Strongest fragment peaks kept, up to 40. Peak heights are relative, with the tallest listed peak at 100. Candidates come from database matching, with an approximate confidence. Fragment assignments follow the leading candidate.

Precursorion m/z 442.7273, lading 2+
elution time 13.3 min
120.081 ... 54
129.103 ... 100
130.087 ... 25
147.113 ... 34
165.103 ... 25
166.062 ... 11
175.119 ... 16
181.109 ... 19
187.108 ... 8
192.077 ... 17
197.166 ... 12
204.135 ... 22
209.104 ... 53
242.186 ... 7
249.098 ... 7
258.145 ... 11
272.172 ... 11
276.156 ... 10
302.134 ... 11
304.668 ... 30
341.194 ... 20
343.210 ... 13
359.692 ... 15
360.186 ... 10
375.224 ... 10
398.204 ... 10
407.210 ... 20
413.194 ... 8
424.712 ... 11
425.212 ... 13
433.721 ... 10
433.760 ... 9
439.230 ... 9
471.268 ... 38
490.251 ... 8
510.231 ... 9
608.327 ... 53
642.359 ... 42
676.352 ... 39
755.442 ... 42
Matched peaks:
y1 +K 147.11
y2 +E 276.16
y3 +V 375.22
y4 +D 490.25
y6 +SV 676.35
y7^2 +H 407.21
b2 +AH 209.10
b5 +SVD 510.23
y1-18 129.10
y1-17 130.09
y2-18 258.15
y7-18^2 398.20
a2 181.11
precursor-18^2 433.72
int(SVD) 302.13
Candidates:
* AHSVDVEK	99%
Modifications: none
Mass error: +0.1 ppm
Backbone bonds with an ion: 6 of 7
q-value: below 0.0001
Neutral mass: 883.440 Da
Order taken from the database: S3-V4

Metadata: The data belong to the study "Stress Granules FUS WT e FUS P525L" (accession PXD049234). Taxonomy: Homo sapiens. Conditions of this sample: material: stress granule immunoprecipitate; genotype: FUS P525L; treatment: anti-GFP pull-down (GFP-G3BP1); stress: sodium arsenite 0.5 mM. Proteolysis: trypsin. MS instrument: Orbitrap Exploris 480 | fragmentation: HCD.